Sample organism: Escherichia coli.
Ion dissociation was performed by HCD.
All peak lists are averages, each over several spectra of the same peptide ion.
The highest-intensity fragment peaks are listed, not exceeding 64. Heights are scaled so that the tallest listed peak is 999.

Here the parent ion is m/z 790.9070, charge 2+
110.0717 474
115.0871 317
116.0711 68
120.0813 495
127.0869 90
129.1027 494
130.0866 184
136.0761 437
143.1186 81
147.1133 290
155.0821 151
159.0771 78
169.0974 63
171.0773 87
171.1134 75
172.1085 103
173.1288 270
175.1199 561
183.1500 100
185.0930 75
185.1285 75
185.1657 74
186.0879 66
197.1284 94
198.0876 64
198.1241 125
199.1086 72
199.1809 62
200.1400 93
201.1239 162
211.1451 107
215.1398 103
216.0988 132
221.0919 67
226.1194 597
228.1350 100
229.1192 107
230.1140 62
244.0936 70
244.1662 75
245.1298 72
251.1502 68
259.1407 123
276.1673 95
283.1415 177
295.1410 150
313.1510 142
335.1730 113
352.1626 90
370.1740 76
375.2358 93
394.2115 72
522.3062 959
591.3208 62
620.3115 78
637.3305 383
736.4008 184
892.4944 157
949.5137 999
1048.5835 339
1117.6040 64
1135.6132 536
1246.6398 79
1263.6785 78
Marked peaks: 175.12 y1 +R | 276.17 y2 +T | 375.24 y3 +V | 522.31 y4 +F | 637.33 y5 +N(+0.98) | 736.40 y6 +V | 892.49 y8 +GV | 949.51 y9 +G | 1048.58 y10 +V | 1135.61 y11 +S | 1263.68 y12 +Q | 221.09 b2 +YG | 259.14 y2-NH3 | 620.31 y5-NH3 | 1117.60 y11-H2O | 1246.64 y12-NH3 | 127.09 int. GP-CO | 155.08 int. GP | 173.13 int. VT-CO | 198.09 int. QS-H2O | 198.12 int. PQ-CO | 201.12 int. VT | 216.10 int. QS | 226.12 int. PQ | 283.14 int. GPQ | 295.14 int. PQS-H2O | 313.15 int. PQS | 370.17 int. GPQS | 120.08 immonium F | 136.08 immonium Y
Possible identities: {"YGPQSVGGVVN(+0.98)FVTR": "very high, 99%"}
Molecular formula: C71H109N19O22 | Share of listed intensity explained: 66% | Species: Escherichia coli | Residues whose order the peaks leave open: Y1-G2, G8-V9